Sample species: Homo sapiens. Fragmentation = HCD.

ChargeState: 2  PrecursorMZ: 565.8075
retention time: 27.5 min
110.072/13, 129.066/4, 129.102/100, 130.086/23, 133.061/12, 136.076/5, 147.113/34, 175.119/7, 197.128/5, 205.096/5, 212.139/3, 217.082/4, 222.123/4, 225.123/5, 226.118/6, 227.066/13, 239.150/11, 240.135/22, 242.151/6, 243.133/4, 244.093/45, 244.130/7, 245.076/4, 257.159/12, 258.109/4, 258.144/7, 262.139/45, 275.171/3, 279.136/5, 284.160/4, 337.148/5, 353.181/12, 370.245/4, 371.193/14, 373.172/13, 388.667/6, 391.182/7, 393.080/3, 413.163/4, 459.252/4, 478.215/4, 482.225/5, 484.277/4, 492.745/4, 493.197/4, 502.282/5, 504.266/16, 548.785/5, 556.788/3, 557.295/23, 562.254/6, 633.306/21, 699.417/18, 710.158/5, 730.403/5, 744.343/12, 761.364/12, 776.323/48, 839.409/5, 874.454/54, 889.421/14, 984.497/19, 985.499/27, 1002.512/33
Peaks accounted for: y1 +K at 147.113, y2 +N(+0.98) at 262.139, y3 +E at 391.182, y4 +L at 504.266, y5 +E at 633.306, y6 +Q at 761.364, y7 +L at 874.454, y8 +Q at 1002.512, b2 +KQ at 257.159, b3 +L at 370.245, b8 at 984.497, b8 2+ at 492.745, y1-H2O at 129.102, y1-NH3 at 130.086, y2-H2O at 244.130, y3-H2O at 373.172, y6-NH3 at 744.343, b2-H2O at 239.150, b2-NH3 at 240.135, precursor-NH3 2+ at 557.295, EN(+0.98)-CO internal at 217.082, EL-H2O internal at 225.123, EN(+0.98)-H2O internal at 227.066, QL internal at 242.151, EL internal at 243.133, EN(+0.98) internal at 245.076, QE internal at 258.109, LQE-H2O internal at 353.181, LQE internal at 371.193, LQEL internal at 484.277
Assignment: KQLQELEN(+0.98)K (confident)
Calculated monoisotopic mass: 1129.5979 Da
Precursor mass error: +2.2 ppm
Intensity explained: 64%
Backbone bonds with an ion: 8 of 8